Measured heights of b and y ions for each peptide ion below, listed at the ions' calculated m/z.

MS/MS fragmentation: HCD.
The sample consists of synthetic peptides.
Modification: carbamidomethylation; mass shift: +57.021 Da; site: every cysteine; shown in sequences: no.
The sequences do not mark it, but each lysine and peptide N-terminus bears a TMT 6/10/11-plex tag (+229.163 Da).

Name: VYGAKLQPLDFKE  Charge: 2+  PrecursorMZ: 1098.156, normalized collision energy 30
329.239	29	b1
492.302	14	b2
505.318	14	y2
652.387	100	y3
772.466	29	b10++
852.508	14	y11++
934.040	29	y12++
977.551	57	y6
1024.629	43	b12++
1090.703	14	b6
1105.609	14	y7
1218.761	43	b7
1543.925	14	b10

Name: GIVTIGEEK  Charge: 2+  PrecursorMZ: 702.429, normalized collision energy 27
287.192	32	b1
376.276	67	y1
400.276	100	b2
499.344	88	b3
505.318	49	y2
600.392	55	b4
634.361	11	y3
691.382	65	y4
713.476	38	b5
804.466	20	y5
899.540	16	b7
905.514	35	y6
1004.583	28	y7
1028.583	12	b8
1117.667	4	y8

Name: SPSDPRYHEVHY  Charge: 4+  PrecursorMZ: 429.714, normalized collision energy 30
182.081	11	y1
317.202	14	b1
319.140	6	y2
367.514	100	y8+++
418.208	3	y3
501.287	3	b3
502.241	1	y7++
547.251	5	y4
550.767	8	y8++
616.314	72	b4
649.820	1	b9++
699.354	2	b10++

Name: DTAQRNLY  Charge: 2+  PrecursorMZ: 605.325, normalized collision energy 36
345.197	47	b1
446.245	28	b2
517.282	62	b3
565.309	9	y4
645.341	77	b4
693.368	9	y5
764.405	19	y6
865.453	100	y7

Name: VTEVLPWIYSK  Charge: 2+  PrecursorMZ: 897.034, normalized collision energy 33
329.239	50	b1
376.276	22	y1
430.286	15	b2
463.308	34	y2
511.797	1	y6++
559.329	63	b3
568.339	1	y7++
626.371	45	y3
658.397	85	b4
739.455	15	y4
771.481	100	b5
868.534	4	b6
925.534	6	y5
1022.587	73	y6
1054.613	6	b7
1135.671	14	y7
1167.698	4	b8
1234.740	4	y8
1330.761	1	b9
1363.782	2	y9
1464.830	4	y10

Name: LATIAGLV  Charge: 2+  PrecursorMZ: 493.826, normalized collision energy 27
118.086	7	y1
231.170	8	y2
288.192	1	y3
343.254	1	b1
414.291	1	b2
515.339	6	b3
628.423	17	b4
699.460	14	b5
756.482	100	b6
869.566	10	b7

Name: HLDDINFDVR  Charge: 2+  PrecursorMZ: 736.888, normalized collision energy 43
175.119	36	y1
274.187	100	y2
367.229	23	b1
389.214	2	y3
469.251	1	b6++
480.313	6	b2
595.340	10	b3
650.326	2	y5
710.367	24	b4
763.410	11	y6
823.451	3	b5
878.437	5	y7
937.494	5	b6
993.464	2	y8
1106.548	2	y9
1199.589	2	b8

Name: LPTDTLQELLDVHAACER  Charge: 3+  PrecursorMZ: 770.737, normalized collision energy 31
175.119	21	y1
343.254	39	b1
372.166	48	y6++
421.701	30	y7++
464.192	9	y3
479.214	24	y8++
535.229	36	y4
535.756	30	y9++
592.298	21	y10++
606.266	76	y5
656.382	27	b4
656.819	9	y11++
743.325	100	y6
757.429	73	b5
842.394	45	y7
852.972	12	b13++
870.513	79	b6
957.421	97	y8
984.478	21	y17++
998.572	24	b7
1070.505	70	y9
1127.615	52	b8
1183.589	36	y10
1240.699	21	b9
1312.631	24	y11
1468.810	27	b11
1567.878	9	b12

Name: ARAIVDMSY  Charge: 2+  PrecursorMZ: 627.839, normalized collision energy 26
182.081	7	y1
269.113	14	y2
321.218	2	b4++
370.753	6	b5++
400.154	1	y3
428.266	100	b6++
457.308	1	b2
493.786	18	b7++
537.302	46	b8++
641.430	2	b4
740.498	3	b5
855.525	11	b6
986.565	13	b7
1073.598	7	b8

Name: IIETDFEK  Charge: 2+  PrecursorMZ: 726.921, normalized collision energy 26
343.254	92	b1
376.276	43	y1
456.338	36	b2
505.318	13	y2
585.381	43	b3
652.387	98	y3
686.429	14	b4
767.414	13	y4
801.456	100	b5
868.461	46	y5
948.524	13	b6
997.504	47	y6
1077.567	34	b7
1110.588	99	y7

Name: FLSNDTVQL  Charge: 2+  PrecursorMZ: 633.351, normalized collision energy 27
132.102	5	y1
260.160	61	y2
490.323	9	b2
577.355	24	b3
691.398	11	b4
806.425	29	b5
889.463	49	y8
907.472	78	b6
1006.541	100	b7